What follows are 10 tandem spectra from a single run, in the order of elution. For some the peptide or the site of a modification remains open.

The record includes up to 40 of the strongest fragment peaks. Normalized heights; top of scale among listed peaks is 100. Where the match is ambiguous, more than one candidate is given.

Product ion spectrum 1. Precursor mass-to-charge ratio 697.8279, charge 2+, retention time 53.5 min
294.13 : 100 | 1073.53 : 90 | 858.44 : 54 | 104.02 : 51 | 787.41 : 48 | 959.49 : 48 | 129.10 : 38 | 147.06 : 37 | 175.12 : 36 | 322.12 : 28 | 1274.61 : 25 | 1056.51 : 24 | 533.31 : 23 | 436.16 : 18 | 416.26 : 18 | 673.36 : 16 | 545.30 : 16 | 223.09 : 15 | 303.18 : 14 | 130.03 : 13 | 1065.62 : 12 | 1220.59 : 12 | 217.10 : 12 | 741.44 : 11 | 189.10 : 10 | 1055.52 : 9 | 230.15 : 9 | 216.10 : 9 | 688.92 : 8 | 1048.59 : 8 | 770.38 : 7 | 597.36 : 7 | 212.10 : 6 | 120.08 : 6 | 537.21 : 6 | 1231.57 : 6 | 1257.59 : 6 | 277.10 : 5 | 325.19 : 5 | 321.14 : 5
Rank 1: C(pam)FNTANQELQR
Reliability: 0.75
Peaks accounted for:
175.12 → y1+ +R
303.18 → y2+ +Q
416.26 → y3+ +L
545.30 → y4+ +E
673.36 → y5+ +Q
787.41 → y6+ +N
858.44 → y7+ +A
959.49 → y8+ +T
1073.53 → y9+ +N
322.12 → b2+ +C(pam)F
436.16 → b3+ +N
537.21 → b4+ +T
770.38 → y6-NH3+
1055.52 → y9-H2O+
1056.51 → y9-NH3+
147.06 → a1+
294.13 → a2+
216.10 → NT internal
120.08 → F immonium

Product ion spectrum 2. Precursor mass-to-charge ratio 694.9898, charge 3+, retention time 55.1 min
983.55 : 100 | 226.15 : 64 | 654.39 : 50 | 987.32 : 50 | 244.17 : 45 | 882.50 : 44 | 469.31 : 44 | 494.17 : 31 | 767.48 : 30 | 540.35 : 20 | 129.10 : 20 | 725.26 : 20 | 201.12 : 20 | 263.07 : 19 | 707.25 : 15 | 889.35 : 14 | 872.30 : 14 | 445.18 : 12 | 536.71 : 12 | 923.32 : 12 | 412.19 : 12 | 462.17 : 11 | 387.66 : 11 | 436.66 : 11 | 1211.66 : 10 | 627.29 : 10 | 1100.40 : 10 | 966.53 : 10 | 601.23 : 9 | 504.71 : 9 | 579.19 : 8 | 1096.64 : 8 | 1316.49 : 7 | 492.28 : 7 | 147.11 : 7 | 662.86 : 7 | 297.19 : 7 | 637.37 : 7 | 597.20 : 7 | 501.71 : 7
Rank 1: GRS(ph)ESQM(ox)DITDINAPKPK
Reliability: 0.95
PTMs: phosphorylation on S3 and oxidation on M7; Chemical formula: C82H140N25O34PS; Monoisotopic mass: 2081.9453 Da; Explained intensity: 93%; Protein: Neprilysin (Mme, Q61391)
Peaks accounted for:
147.11 → y1+ +K
244.17 → y2+ +P
469.31 → y4+ +PK
540.35 → y5+ +A
654.39 → y6+ +N
767.48 → y7+ +I
882.50 → y8+ +D
983.55 → y9+ +T
492.28 → y9++
1096.64 → y10+ +I
1211.66 → y11+ +D
597.20 → b5+
725.26 → b6+ +Q
872.30 → b7+ +M(ox)
436.66 → b7++
987.32 → b8+ +D
494.17 → b8++
1100.40 → b9+ +I
601.23 → b10++ +T
1316.49 → b11+ +D
129.10 → y1-H2O+
226.15 → y2-H2O+
637.37 → y6-NH3+
966.53 → y9-NH3+
412.19 → b4-H3PO4+
579.19 → b5-H2O+
627.29 → b6-H3PO4+
707.25 → b6-H2O+
387.66 → b7-H3PO4++
889.35 → b8-H3PO4+
923.32 → b8-CH4SO+
445.18 → b8-H3PO4++
501.71 → b9-H3PO4++
263.07 → M(ox)D internal
297.19 → APK internal

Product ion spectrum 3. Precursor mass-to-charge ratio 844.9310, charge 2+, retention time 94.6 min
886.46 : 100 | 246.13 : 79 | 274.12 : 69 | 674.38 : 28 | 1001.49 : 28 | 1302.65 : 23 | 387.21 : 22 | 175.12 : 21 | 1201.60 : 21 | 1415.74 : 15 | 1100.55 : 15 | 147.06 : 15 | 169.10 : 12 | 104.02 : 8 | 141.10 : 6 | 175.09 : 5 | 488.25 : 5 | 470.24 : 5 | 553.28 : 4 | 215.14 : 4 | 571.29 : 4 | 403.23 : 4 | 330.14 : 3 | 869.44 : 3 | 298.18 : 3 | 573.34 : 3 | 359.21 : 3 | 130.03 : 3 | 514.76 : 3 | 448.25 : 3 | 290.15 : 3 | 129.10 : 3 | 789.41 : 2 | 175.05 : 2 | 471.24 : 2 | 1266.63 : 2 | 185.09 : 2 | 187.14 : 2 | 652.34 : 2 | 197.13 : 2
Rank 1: C(pam)VLTTVDPDTGIIDR
Reliability: 0.75
Peaks accounted for:
175.12 → y1+ +R
290.15 → y2+ +D
403.23 → y3+ +I
573.34 → y5+ +GI
674.38 → y6+ +T
789.41 → y7+ +D
886.46 → y8+ +P
1001.49 → y9+ +D
1100.55 → y10+ +V
1201.60 → y11+ +T
1302.65 → y12+ +T
1415.74 → y13+ +L
274.12 → b2+ +C(pam)V
387.21 → b3+ +L
488.25 → b4+ +T
470.24 → b4-H2O+
571.29 → b5-H2O+
147.06 → a1+
246.13 → a2+
359.21 → a3+
187.14 → LT-CO internal
197.13 → LT-H2O internal
215.14 → LT internal

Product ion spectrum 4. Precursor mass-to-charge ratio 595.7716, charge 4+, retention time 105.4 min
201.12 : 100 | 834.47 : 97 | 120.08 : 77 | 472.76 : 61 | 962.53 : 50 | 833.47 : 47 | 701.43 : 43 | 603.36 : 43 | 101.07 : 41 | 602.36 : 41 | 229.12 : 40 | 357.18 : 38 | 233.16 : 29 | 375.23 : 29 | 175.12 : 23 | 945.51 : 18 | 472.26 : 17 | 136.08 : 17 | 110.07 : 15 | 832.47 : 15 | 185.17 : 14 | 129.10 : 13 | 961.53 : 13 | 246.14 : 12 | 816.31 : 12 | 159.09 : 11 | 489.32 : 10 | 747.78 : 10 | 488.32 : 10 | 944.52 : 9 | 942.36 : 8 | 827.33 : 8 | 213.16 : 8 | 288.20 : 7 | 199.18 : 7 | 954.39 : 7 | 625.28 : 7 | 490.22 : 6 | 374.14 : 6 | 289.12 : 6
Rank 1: FLLVYLHGDDHQDSDEFC(pam)R
Reliability: 0.35
Peaks accounted for:
175.12 → y1+ +R
625.28 → y4+ +EFC(pam)
827.33 → y6+ +SD
942.36 → y7+ +D
747.78 → y12++
816.31 → y13++ +H
954.39 → y15++ +YL
233.16 → a2+
101.07 → Q immonium
110.07 → H immonium
120.08 → F immonium
136.08 → Y immonium

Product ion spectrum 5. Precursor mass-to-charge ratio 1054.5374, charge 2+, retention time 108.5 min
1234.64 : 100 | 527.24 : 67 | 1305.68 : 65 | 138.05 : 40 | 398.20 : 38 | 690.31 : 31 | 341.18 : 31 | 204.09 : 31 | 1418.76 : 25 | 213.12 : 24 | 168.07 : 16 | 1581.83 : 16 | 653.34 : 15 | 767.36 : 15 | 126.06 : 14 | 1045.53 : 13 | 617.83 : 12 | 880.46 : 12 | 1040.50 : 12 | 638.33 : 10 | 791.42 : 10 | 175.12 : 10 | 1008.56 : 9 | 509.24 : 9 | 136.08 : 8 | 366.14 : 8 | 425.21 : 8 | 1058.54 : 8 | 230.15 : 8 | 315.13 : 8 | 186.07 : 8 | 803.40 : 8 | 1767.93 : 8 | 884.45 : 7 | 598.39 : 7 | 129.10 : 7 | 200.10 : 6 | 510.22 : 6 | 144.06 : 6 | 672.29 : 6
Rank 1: (fo)-LAQGEYIAPEKIENVYSR
Reliability: 0.90
PTMs: formylation on the N-terminus; Chemical formula: C94H146N24O31; Monoisotopic mass: 2107.0586 Da; Explained intensity: 76%; Protein: Long-chain-fatty-acid--CoA ligase 5 (Acsl5, Q8JZR0)
Peaks accounted for:
175.12 → y1+ +R
425.21 → y3+ +YS
638.33 → y5+ +NV
767.36 → y6+ +E
880.46 → y7+ +I
1234.64 → y10+ +PEK
617.83 → y10++
1305.68 → y11+ +A
653.34 → y11++
1418.76 → y12+ +I
1581.83 → y13+ +Y
791.42 → y13++
884.45 → y15++ +GE
213.12 → b2+ +(fo)-LA
341.18 → b3+ +Q
398.20 → b4+ +G
527.24 → b5+ +E
690.31 → b6+ +Y
803.40 → b7+ +I
509.24 → b5-H2O+
510.22 → b5-NH3+
672.29 → b6-H2O+
1045.53 → p-H2O++
200.10 → AQ internal
315.13 → QGE internal
136.08 → Y immonium

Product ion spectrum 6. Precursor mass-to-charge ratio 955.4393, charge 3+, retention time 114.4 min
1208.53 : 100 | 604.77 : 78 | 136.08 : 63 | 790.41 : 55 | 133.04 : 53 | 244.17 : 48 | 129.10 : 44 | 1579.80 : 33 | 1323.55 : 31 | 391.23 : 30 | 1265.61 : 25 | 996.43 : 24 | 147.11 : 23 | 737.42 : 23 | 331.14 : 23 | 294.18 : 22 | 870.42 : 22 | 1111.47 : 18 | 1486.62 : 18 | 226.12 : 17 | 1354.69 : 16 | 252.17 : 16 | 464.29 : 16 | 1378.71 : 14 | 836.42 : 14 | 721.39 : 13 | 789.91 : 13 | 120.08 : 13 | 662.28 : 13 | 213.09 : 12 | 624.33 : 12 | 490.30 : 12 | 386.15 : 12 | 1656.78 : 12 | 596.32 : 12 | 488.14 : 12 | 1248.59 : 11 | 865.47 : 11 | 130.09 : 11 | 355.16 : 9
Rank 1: (fo)-IKPEGAIQNNDGLYDPDC(cam)DEQGLFK
Reliability: 0.70
Peaks accounted for:
147.11 → y1+ +K
294.18 → y2+ +F
464.29 → y4+ +GL
721.39 → y6+ +EQ
836.42 → y7+ +D
996.43 → y8+ +C(cam)
1111.47 → y9+ +D
1208.53 → y10+ +P
604.77 → y10++
1323.55 → y11+ +D
662.28 → y11++
1486.62 → y12+ +Y
624.33 → b6+
737.42 → b7+ +I
865.47 → b8+ +Q
1265.61 → b12+
1378.71 → b13+ +L
1656.78 → b15+ +YD
129.10 → y1-H2O+
130.09 → y1-NH3+
252.17 → b2-H2O+
1248.59 → b12-NH3+
213.09 → DP internal
355.16 → PEGA internal
488.14 → DPDC(cam) internal
120.08 → F immonium
133.04 → C(cam) immonium
136.08 → Y immonium

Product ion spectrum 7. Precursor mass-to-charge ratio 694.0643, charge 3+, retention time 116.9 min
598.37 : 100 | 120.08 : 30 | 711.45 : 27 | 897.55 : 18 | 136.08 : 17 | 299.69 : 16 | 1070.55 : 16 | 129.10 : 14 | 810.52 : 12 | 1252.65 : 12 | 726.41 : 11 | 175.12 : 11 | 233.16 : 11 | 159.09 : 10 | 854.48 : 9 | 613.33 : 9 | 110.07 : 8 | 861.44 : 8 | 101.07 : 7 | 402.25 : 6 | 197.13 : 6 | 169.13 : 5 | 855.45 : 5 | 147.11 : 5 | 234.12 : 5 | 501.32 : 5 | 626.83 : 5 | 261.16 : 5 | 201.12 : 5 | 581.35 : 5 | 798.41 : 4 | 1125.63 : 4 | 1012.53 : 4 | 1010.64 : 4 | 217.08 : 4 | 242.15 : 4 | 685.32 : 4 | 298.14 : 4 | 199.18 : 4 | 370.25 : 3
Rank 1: KLQN(deam)QLQTDLSVIPVINR
Reliability: 0.70
Alternative assignments: KLQNQ(deam)LQTDLSVIPVINR (prob. 0.25)
Localization is not certain.
Protein: Aminopeptidase N (Anpep, P97449)
Peaks accounted for (best match):
175.12 → y1+ +R
402.25 → y3+ +IN
501.32 → y4+ +V
598.37 → y5+ +P
299.69 → y5++
711.45 → y6+ +I
810.52 → y7+ +V
897.55 → y8+ +S
1010.64 → y9+ +L
370.25 → b3+ +KLQ
613.33 → b5+ +N(deam)Q
726.41 → b6+ +L
854.48 → b7+ +Q
1070.55 → b9+ +TD
1252.65 → b11-H2O+
626.83 → b11-H2O++
169.13 → PV-CO internal
197.13 → PV internal
201.12 → LS internal
217.08 → TD internal
242.15 → LQ internal
101.07 → Q immonium

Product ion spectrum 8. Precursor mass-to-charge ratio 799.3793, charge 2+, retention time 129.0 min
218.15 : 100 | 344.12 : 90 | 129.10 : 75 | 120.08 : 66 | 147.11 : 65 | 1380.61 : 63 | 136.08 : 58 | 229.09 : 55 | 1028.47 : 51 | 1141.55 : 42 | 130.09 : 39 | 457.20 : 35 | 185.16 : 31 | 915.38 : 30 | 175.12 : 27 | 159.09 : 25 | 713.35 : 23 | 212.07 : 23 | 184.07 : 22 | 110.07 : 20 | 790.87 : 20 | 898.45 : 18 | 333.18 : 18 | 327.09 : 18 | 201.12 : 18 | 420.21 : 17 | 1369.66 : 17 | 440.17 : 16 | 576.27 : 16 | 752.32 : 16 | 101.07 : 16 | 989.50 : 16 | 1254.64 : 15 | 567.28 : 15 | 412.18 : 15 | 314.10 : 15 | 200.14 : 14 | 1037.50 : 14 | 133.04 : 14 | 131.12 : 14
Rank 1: no confident match

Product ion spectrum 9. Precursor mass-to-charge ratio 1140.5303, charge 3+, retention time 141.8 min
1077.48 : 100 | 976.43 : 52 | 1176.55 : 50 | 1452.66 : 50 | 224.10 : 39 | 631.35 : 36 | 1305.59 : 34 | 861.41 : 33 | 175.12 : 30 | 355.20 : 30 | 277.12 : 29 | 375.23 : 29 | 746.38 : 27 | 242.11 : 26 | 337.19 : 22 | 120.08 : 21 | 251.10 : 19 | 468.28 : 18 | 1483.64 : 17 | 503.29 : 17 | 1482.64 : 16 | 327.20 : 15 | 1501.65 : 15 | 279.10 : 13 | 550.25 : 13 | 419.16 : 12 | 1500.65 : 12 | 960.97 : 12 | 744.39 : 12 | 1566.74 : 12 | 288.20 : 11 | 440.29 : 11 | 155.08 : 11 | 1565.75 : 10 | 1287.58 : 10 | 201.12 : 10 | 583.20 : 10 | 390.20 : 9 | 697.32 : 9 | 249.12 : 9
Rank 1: DYTGLFFC(triox)HPLSAPGSLIFEVTDDDQQSLR
Reliability: 0.80
Peaks accounted for:
175.12 → y1+ +R
288.20 → y2+ +L
375.23 → y3+ +S
503.29 → y4+ +Q
631.35 → y5+ +Q
746.38 → y6+ +D
861.41 → y7+ +D
976.43 → y8+ +D
1077.48 → y9+ +T
1176.55 → y10+ +V
1305.59 → y11+ +E
1452.66 → y12+ +F
1565.75 → y13+ +I
279.10 → b2+ +DY
550.25 → b5+ +TGL
697.32 → b6+ +F
1500.65 → b13+
1287.58 → y11-H2O+
419.16 → b4-H2O+
1482.64 → b13-H2O+
251.10 → a2+
155.08 → PG internal
201.12 → LS internal
224.10 → PGS-H2O internal
242.11 → PGS internal
249.12 → FE-CO internal
277.12 → FE internal
355.20 → PGSL internal
390.20 → IFE internal
468.28 → PGSLI internal
583.20 → FFC(triox)H internal
120.08 → F immonium
1483.64 → b13-H2O+ 13C
1501.65 → b13+ 13C
1566.74 → y13+ 13C

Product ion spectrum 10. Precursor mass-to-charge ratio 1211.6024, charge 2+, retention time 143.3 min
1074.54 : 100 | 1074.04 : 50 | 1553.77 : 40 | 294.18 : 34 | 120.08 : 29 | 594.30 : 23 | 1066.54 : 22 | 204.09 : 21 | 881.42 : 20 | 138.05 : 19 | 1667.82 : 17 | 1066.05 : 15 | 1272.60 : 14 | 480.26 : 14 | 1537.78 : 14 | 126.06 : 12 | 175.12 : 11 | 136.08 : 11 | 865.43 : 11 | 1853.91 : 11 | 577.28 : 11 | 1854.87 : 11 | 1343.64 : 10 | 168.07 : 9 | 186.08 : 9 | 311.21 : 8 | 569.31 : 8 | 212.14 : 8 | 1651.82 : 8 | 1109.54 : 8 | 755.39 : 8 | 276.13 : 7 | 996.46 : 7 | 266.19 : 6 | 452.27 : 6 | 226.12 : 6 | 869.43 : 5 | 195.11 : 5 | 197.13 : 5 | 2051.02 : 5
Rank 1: GAFPPVWNPLAYLDYNNLW(ox)R
Reliability: 0.70
Peaks accounted for:
175.12 → y1+ +R
881.42 → y6+
996.46 → y7+ +D
1109.54 → y8+ +L
1272.60 → y9+ +Y
1343.64 → y10+ +A
1553.77 → y12+ +PL
1667.82 → y13+ +N
1853.91 → y14+ +W
1074.04 → y17++ +PPV
276.13 → b3+ +GAF
569.31 → b6+ +PPV
755.39 → b7+ +W
869.43 → b8+ +N
195.11 → PP internal
197.13 → PV internal
294.18 → PPV internal
480.26 → PPVW internal
594.30 → PPVWN internal
120.08 → F immonium
136.08 → Y immonium
1074.54 → y17++ 13C

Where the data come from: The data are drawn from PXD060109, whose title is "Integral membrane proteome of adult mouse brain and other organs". Species sampled: Mus musculus. The protein sample was treated with trypsin for digestion.